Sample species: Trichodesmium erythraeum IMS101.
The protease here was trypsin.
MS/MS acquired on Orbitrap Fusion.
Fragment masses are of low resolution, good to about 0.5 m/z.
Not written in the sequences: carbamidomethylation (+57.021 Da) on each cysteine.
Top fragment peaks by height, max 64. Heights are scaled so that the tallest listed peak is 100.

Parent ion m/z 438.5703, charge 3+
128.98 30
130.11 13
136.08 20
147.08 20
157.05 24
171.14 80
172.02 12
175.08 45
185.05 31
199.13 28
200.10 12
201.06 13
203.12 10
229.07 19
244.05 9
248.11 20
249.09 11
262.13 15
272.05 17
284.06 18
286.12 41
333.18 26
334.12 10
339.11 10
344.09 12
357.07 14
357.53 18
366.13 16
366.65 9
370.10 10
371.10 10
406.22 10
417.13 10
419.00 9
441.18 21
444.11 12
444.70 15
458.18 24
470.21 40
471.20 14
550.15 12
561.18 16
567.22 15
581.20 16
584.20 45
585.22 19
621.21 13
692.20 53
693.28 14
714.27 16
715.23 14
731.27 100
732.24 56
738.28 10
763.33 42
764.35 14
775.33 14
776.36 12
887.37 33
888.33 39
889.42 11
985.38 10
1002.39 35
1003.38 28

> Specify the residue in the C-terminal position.
It is arginine (R).

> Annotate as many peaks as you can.
175.08,y1
262.13,y2
333.18,y3
470.21,y4
584.20,y5
731.27,y6
887.37,y8
444.70,y8(2+)
1002.39,y9
199.13,b2
157.05,y1-18
244.05,y2-18
567.22,y5-17
714.27,y6-17
985.38,y9-17
171.14,a2
366.13,y6(2+) or b7(2+)
471.20,y4+i
585.22,y5+i
732.24,y6+i
1003.38,y9+i

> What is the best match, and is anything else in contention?
VVLDGVFNHASR [0.99]

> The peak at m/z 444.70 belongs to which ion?
The signal at m/z 444.70 corresponds to y8(2+), namely the last 8 residues (GVFNHASR), charge 2+.

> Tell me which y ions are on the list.
y1, y2, y3, y4, y5, y6, y8 and y9.